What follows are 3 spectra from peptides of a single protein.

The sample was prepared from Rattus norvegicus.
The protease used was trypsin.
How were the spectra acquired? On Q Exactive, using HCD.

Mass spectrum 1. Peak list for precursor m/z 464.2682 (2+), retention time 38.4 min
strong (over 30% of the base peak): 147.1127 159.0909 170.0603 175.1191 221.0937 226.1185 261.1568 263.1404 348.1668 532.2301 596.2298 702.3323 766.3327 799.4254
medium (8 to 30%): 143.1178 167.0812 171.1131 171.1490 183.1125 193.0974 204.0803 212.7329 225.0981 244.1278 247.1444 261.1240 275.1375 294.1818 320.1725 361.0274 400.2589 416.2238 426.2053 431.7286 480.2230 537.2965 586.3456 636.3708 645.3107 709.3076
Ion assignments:
- 147.11: y1 +K
- 261.16: y2 +N
- 537.30: y4 +YL
- 636.37: y5 +V
- 799.43: y6 +Y
- 244.13: y2-17
- 275.14: b2-17
- 426.21: YVY internal
Ranked matches:
1) KYVYLNK (0.99)

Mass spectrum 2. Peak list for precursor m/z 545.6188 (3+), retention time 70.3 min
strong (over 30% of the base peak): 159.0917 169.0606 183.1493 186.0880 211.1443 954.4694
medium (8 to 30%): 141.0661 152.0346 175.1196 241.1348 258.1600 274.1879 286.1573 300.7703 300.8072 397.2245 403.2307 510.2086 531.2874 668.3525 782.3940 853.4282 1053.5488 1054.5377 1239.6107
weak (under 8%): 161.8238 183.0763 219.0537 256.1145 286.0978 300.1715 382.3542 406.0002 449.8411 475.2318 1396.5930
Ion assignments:
- 175.12: y1 +R
- 274.19: y2 +V
- 403.23: y3 +E
- 531.29: y4 +Q
- 668.35: y5 +H
- 782.39: y6 +N
- 853.43: y7 +A
- 954.47: y8 +T
- 1053.55: y9 +V
- 1239.61: y10 +W
- 186.09: b2 +GQ
- 169.06: b2-17
- 183.15: PI-28 internal
- 211.14: PI internal
- 258.16: WV-28 internal
- 286.16: WV internal
- 300.17: IW internal
- 397.22: PIW internal
- 159.09: imm(W)
Ranked matches:
1) GQPIWVTANHQEVR (0.99)

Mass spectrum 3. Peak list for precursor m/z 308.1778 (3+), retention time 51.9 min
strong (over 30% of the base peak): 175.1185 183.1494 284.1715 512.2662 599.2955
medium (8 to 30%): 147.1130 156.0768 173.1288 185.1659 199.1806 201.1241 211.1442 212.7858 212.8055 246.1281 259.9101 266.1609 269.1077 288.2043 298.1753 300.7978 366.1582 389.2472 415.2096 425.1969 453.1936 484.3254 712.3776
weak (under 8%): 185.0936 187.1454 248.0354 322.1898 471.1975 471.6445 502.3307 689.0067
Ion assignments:
- 147.11: y1 +K
- 284.17: y2 +H
- 415.21: y3 +M
- 512.27: y4 +P
- 599.30: y5 +S
- 712.38: y6 +L
- 211.14: b2 +IP
- 266.16: y2-18
- 183.15: a2
- 173.13: LS-28 internal
- 185.09: SP internal
- 201.12: LS internal
- 269.11: MH internal
- 298.18: PLS internal
- 366.16: PMH internal
- 453.19: SPMH internal
Ranked matches:
1) IPLSPMHK (0.99)

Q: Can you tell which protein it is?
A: Ectonucleotide pyrophosphatase/phosphodiesterase family member 1 (Enpp1, Q924C3).

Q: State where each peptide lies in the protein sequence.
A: GQPIWVTANHQEVR (285-298), KYVYLNK (415-421), IPLSPMHK (699-706).

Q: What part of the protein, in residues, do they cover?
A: 29 of 906 residues, which is 3%.